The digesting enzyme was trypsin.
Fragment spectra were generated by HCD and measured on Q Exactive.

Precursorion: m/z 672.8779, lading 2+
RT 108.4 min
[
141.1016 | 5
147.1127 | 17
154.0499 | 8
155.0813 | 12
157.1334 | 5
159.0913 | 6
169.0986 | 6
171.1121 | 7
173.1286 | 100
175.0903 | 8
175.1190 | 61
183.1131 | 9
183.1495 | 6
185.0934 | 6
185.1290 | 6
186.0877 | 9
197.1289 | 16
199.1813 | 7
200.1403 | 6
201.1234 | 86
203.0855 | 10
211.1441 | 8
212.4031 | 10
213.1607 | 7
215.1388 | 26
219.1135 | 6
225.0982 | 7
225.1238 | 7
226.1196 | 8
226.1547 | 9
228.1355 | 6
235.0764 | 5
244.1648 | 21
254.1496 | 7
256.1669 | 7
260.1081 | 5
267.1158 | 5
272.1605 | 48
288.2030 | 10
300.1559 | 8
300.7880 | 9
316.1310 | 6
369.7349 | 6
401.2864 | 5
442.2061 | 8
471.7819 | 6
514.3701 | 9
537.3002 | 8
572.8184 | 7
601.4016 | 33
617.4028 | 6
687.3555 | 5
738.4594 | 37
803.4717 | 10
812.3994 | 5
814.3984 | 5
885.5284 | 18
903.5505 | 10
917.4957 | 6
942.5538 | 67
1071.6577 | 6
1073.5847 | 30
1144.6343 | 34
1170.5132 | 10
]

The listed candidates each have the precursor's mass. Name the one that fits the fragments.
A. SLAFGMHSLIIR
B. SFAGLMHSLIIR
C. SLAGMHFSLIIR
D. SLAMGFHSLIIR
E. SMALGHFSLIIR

Answer: D (SLAMGFHSLIIR). Matched ions (b and y): 13 for A, 7 for B, 12 for C, 16 for D and 8 for E.

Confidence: 99%
Annotation:
- y1, 175.1190
- y2, 288.2030
- y3, 401.2864
- y4, 514.3701
- y5, 601.4016
- y6, 738.4594
- y6++, 369.7349
- y7, 885.5284
- y8, 942.5538
- y8++, 471.7819
- y9, 1073.5847
- y9++, 537.3002
- y10, 1144.6343
- y10++, 572.8184
- b2, 201.1234
- b3, 272.1605
- b2-H2O, 183.1131
- b3-H2O, 254.1496
- b5-H2O, 442.2061
- a2, 173.1286
- a3, 244.1648
- int(LA-CO), 157.1334
- int(AM-CO), 175.0903
- int(LA), 185.1290
- int(AM), 203.0855
- int(HS), 225.0982
- int(AMG), 260.1081